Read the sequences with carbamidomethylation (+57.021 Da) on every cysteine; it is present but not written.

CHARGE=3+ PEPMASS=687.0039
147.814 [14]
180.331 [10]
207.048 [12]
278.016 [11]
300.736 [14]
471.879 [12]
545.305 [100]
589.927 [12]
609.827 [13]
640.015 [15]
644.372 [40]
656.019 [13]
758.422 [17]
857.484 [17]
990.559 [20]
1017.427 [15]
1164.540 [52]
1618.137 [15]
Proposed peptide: RPDLTYATMDHNVPTTAR (weak)
Neutral mass: 2057.990 Da
Fragment annotation: y5 545.31 | y6 644.37 | y7 758.42 | b10 1164.54

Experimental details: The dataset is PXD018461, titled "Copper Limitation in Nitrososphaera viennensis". The biological source of the sample is Nitrososphaera viennensis EN76. Recorded for this sample: strain: EN76; material: cells; treatment: copper limitation (TETA chelator); time: 13 days; extract: TRIzol protein extract. Proteins were digested with trypsin. Instrument of acquisition: Q Exactive Plus. These are deconvoluted peaks, so an ion of higher charge, the precursor included, can appear at its 1+ m/z.